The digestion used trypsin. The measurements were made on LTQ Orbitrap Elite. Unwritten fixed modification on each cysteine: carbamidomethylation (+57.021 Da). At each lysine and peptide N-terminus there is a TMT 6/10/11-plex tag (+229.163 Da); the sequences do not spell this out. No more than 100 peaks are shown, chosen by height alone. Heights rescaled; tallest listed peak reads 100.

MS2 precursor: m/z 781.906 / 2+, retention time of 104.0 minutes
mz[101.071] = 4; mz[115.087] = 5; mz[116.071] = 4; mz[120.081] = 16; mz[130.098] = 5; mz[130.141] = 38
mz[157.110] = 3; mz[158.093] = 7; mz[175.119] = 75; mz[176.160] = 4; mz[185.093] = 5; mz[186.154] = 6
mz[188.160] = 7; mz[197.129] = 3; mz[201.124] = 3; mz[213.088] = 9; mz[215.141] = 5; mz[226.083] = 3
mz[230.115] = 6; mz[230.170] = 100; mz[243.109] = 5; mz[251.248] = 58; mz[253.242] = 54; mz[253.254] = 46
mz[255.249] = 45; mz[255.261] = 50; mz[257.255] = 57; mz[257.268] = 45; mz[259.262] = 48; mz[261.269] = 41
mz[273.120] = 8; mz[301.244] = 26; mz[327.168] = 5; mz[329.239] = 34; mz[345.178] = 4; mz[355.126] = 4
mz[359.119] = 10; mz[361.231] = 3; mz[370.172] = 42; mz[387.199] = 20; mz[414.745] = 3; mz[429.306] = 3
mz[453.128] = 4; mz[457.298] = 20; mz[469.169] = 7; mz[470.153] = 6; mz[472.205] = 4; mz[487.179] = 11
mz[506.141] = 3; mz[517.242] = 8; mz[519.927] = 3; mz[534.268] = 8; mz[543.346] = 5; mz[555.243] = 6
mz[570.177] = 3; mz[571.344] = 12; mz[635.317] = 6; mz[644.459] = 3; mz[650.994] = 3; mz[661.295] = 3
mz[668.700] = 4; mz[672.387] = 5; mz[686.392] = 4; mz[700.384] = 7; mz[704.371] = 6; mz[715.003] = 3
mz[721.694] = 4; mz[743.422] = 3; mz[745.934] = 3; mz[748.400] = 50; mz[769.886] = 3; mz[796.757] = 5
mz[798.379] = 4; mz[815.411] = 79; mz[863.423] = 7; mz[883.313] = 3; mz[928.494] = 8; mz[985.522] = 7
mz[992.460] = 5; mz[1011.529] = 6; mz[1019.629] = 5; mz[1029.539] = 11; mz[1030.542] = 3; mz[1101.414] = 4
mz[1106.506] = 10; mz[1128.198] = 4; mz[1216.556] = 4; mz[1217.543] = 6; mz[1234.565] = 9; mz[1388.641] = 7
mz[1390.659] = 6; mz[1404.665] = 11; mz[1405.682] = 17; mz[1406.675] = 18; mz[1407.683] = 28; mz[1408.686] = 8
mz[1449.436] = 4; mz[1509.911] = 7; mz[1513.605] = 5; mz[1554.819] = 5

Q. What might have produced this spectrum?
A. VQNEDITFPDR
Confidence: 99%

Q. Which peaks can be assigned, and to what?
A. 101.071: Q immonium | 120.081: F immonium | 130.141: tag reporter | 157.110: y_1-H2O | 158.093: y_1-NH3 | 175.119: y_1 | 230.170: tag ion | 273.120: y_2-NH3 | 301.244: a_1 | 329.239: b_1 | 359.119: NED internal | 370.172: y_3-NH3 | 387.199: y_3 | 429.306: a_2 | 457.298: b_2 | 472.205: NEDI internal | 487.179: QNED internal | 517.242: y_4-NH3 | 534.268: y_4 | 543.346: a_3 | 571.344: b_3 | 635.317: y_5 | 672.387: a_4 | 700.384: b_4 | 748.400: y_6 | 798.379: b_5-NH3 | 815.411: b_5 | 863.423: y_7 | 928.494: b_6 | 992.460: y_8 | 1011.529: b_7-H2O | 1029.539: b_7 | 1030.542: b_7 13C | 1106.506: y_9 | 1216.556: y_10-H2O | 1217.543: y_10-NH3 | 1234.565: y_10

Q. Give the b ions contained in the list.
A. b1, b2, b3, b4, b5, b6 and b7.

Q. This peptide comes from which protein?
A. G-protein coupled receptors family 2 profile 2 domain-containing protein (MGAL_10B036646, A0A8B6GVY5), residues 129 to 139.

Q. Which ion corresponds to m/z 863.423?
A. m/z 863.423 represents y_7, namely the last 7 residues (DITFPDR), charge 1+.